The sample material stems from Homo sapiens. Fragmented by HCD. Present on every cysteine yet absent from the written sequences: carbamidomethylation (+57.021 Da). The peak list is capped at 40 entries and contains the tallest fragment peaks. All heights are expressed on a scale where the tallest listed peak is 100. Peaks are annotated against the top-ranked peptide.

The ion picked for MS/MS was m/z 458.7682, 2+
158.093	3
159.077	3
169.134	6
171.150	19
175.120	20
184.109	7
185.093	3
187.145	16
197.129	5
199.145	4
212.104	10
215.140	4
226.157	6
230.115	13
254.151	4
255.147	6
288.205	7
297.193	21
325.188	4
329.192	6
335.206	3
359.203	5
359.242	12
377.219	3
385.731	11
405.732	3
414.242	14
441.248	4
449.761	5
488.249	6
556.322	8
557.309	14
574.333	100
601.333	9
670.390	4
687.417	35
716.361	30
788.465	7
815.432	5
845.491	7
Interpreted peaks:
158.093 y1-17
159.077 internal-GT
175.120 y1
187.145 internal-TL-28
197.129 internal-TL-18
212.104 b3-18
215.140 internal-TL
230.115 b3
288.205 y2
325.188 b4-18
335.206 y6-18^2
359.242 y3
385.731 y7-18^2
414.242 y8-18^2
449.761 prec-18^2
556.322 y5-18
557.309 y5-17
574.333 y5
670.390 y6-17
687.417 y6
788.465 y7
845.491 y8
Sequence: AGTLNTALR (confident)
Modifications: none; Chemical formula: C38H69N13O13; Precursor mass error: +8.8 ppm; Intensity explained: 67%; Bond coverage: 7 of 8; Species: Homo sapiens; Neutral mass: 915.522 Da; Residues whose order the peaks leave open: N5-T6